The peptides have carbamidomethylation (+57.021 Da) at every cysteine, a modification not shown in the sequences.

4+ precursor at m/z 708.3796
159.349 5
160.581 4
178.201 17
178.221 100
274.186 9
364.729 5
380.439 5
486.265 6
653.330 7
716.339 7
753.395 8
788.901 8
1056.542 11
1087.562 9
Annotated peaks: 274.186 = y2, 486.265 = y4, 1087.562 = y10, 653.330 = y12++, 753.395 = y14++, 788.901 = y15++, 716.339 = b6, 1056.542 = b9
Top hit: KWSANEIQVVVATVAFGMGIDKPDVR (90%)
Modified residues: none | Chemical formula: C127H204N34O37S | Matched intensity: 32% | Protein match: ATP-dependent DNA helicase Q1 (RECQL, P46063) | Location: 359-384 | Taxon: Homo sapiens | Precursor neutral mass: 2829.489 Da | Order not fixed by the main ion series: K1-E6, I7-V9, T13-V14, A15-F16, G17-K22, P23-D24, V25-R26

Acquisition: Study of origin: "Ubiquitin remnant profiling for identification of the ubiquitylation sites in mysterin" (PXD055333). Biological source: Homo sapiens. HEK293T lysates trypsin-digested; K-ε-GG ubiquitin remnant peptides enriched (PTMScan kit); EASY-nLC 1200 C18 120-min gradient; Orbitrap Fusion Lumos DDA, HCD 30%. Recorded for this sample: strain: HEK293T; material: cells; genotype: mysterin RING finger mutant (H4014N) overexpression; extract: K-ε-GG ubiquitin remnant peptide enrichment. Proteins were proteolysed with trypsin. The fragmentation method was HCD, and the measurements were made on Orbitrap Fusion Lumos.